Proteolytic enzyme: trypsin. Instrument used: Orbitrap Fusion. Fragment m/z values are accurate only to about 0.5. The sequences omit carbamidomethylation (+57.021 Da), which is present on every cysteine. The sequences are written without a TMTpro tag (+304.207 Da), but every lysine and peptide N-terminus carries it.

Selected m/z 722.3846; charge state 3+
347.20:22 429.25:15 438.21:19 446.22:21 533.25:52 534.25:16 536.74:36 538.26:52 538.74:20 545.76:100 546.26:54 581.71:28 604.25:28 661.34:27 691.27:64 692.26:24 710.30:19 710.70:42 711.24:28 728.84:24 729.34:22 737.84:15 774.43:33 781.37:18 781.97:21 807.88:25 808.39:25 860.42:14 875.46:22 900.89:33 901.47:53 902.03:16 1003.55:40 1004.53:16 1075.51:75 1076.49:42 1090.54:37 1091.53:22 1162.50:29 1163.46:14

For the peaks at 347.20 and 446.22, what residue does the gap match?
The peaks are 99.02 apart, matching valine (V) with residue mass 99.07.

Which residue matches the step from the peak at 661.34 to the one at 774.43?
It works out to 113.09, which fits leucine or isoleucine (L/I) (residue mass 113.08).

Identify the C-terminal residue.
Arginine (R)

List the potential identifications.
{"DIQLTQSPSSLSASVGDR": 0.99}

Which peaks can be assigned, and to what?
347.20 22 y3
429.25 15 y4-NH3 or b5-H2O(2+)
438.21 19 b5(2+) or y9-NH3(2+)
446.22 21 y4
533.25 52 y5 or b2
534.25 16 none
536.74 36 none
538.26 52 y11(2+)
538.74 20 none
545.76 100 none
546.26 54 none
581.71 28 y12(2+)
604.25 28 y6
661.34 27 b3
691.27 64 y7
692.26 24 y7 13C
710.30 19 none
710.70 42 none
711.24 28 none
728.84 24 b11-H2O(2+)
729.34 22 none
737.84 15 b11(2+)
774.43 33 b4
781.37 18 b12(2+)
781.97 21 none
807.88 25 b13-H2O(2+) or y16-H2O(2+)
808.39 25 none
860.42 14 b14(2+)
875.46 22 b5
900.89 33 b15-H2O(2+)
901.47 53 none
902.03 16 none
1003.55 40 b6
1004.53 16 b6 13C
1075.51 75 y11
1076.49 42 y11 13C
1090.54 37 b7
1091.53 22 b7 13C
1162.50 29 y12
1163.46 14 y12 13C

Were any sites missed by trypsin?
None.

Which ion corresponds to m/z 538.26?
The signal at m/z 538.26 is annotated y11(2+): the last 11 residues (PSSLSASVGDR), charge 2+.

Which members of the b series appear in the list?
b3, b4, b5, b6, b7, b11, b12 and b14.